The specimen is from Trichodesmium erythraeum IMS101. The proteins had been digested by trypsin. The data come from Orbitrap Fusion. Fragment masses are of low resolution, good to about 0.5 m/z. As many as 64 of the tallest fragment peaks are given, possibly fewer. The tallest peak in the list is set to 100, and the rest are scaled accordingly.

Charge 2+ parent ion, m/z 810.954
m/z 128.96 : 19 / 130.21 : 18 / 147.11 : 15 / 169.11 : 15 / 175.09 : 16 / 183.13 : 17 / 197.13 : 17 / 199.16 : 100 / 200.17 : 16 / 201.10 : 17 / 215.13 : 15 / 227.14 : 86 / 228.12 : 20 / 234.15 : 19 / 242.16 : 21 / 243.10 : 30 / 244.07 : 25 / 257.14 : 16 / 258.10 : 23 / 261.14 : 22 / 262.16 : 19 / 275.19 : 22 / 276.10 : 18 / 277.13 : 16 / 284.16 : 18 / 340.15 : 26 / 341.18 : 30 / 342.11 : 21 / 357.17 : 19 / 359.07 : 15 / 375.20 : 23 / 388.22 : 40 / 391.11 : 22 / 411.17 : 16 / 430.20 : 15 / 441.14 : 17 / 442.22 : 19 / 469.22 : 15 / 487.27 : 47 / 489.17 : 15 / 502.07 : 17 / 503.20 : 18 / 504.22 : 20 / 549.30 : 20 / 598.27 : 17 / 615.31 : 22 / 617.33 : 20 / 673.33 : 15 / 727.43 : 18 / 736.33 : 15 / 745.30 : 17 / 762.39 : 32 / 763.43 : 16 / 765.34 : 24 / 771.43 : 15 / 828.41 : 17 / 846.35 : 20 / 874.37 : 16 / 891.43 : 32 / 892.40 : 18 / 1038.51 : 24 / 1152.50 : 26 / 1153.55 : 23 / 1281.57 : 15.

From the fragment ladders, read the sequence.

Converting the precursor at m/z 810.954 (2+) to neutral mass gives 1619.893 Da.

Start at 19.018 (water plus a proton) and follow the y series from the C-terminus:
y1 147.11: +128.09 = K/Q
y2 275.19: +128.08 = K/Q
y3 388.22: +113.03 = L/I
y4 487.27: +99.05 = V
y5 615.31: +128.04 = K/Q
y6 762.39: +147.08 = F
y7 891.43: +129.04 = E
y8 1038.51: +147.08 = F
y9 1152.50: +113.99 = N
y10 1281.57: +129.07 = E
Last y ion to whole peptide (MH+): 339.33 = a stretch of undetermined residues

Starting from a proton (1.007), the b series reads from the N-terminus:
b2 227.14: +226.13 = possibly E + P, or L/I + L/I
b3 340.15: +113.01 = L/I
b4 469.22: +129.07 = E

Putting the steps together: <gap 226.13>LENFEF(K/Q)VL(K/Q)(K/Q). This is not a full sequence. L is written for L/I.

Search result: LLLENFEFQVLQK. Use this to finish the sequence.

226.13 = LL (calculated 226.168)
The whole peptide comes to 1619.892 Da, against 1619.893 measured.

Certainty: secure
Identified fragments:
| m/z | ion |
|---|---|
| 147.11 | y1 |
| 275.19 | y2 |
| 388.22 | y3 |
| 487.27 | y4 |
| 615.31 | y5 |
| 762.39 | y6 |
| 891.43 | y7 |
| 1038.51 | y8 |
| 1152.50 | y9 |
| 1281.57 | y10 |
| 227.14 | b2 |
| 340.15 | b3 |
| 469.22 | b4 |
| 257.14 | y2-H2O |
| 258.10 | y2-NH3 |
| 598.27 | y5-NH3 |
| 874.37 | y7-NH3 |
| 199.16 | a2 |
| 763.43 | y6 isotope |
| 892.40 | y7 isotope |
| 1153.55 | y9 isotope |